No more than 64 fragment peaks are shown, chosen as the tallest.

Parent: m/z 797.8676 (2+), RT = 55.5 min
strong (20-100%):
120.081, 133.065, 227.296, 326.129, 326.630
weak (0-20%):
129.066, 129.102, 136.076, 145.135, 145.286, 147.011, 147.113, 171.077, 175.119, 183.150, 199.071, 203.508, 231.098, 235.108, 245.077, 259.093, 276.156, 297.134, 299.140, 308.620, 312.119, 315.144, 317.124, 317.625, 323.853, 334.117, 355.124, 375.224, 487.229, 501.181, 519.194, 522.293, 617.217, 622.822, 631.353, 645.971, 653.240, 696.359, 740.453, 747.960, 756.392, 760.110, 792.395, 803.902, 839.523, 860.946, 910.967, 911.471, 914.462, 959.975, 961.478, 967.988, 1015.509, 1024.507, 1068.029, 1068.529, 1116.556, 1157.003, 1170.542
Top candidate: EDFSTTGTAYFEVK [99%]
Molecular formula: C72H103N15O26; Calculated mass: 1593.7199 Da; Matched intensity: 16%; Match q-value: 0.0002; Source protein: Complement C5 (C5, P01031); Species: Homo sapiens
Annotated peaks:
147.113,y1 +K
375.224,y3 +EV
522.293,y4 +F
756.392,y6 +AY
914.462,y8 +GT
1015.509,y9 +T
1116.556,y10 +T
245.077,b2 +ED
129.102,y1-18
120.081,immonium F
136.076,immonium Y

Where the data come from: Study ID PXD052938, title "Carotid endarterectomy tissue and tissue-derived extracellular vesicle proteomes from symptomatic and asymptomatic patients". Source organism: Homo sapiens. Digestion enzyme: trypsin. The peptide ions were fragmented by HCD; the mass spectrometer was Orbitrap Exploris 480.